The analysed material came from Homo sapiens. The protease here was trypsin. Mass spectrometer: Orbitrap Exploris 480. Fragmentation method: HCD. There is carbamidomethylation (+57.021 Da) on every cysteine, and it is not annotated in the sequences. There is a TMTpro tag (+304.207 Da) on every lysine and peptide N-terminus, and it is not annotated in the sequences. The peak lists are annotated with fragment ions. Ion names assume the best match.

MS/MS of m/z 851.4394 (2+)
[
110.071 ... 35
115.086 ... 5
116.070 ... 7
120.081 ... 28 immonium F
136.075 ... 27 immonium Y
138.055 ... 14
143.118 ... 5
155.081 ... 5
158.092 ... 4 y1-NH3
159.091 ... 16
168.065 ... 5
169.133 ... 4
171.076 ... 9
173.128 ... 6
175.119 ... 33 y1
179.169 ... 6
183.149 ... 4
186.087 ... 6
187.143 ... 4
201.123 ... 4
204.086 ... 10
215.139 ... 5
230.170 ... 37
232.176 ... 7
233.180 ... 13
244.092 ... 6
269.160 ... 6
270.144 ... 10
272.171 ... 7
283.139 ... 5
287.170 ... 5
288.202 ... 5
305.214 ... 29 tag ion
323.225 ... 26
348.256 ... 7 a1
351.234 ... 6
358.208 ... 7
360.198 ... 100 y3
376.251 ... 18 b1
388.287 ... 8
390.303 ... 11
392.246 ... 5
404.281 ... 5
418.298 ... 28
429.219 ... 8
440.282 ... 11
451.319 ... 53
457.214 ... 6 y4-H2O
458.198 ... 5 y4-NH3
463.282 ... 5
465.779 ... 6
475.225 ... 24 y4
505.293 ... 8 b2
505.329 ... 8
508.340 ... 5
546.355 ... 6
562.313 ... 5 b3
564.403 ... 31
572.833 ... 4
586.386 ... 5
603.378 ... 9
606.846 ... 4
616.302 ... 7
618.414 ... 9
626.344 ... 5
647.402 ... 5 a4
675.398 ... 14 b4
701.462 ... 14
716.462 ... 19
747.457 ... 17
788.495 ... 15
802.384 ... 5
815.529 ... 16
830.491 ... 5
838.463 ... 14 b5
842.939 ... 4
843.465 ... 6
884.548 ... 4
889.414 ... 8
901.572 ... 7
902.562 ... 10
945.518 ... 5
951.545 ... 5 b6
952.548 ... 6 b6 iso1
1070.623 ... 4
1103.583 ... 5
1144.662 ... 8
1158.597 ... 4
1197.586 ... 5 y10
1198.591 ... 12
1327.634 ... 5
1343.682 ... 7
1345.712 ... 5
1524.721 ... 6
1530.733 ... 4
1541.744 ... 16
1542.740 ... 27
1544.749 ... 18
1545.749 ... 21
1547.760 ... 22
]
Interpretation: AEGLYLFEN[+0.9840]GQR (very high)
Modifications: deamidation on N9; Chemical formula: C70[13C]7H117N17[15N]2O24; Precursor mass error: -3.0 ppm; Share of listed intensity explained: 30%; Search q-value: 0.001; Protein match: C-type lectin domain family 11 member A (CLEC11A, Q9Y240); Protein positions: 247-258; Order not shown by the fragments: F7-E8, G10-Q11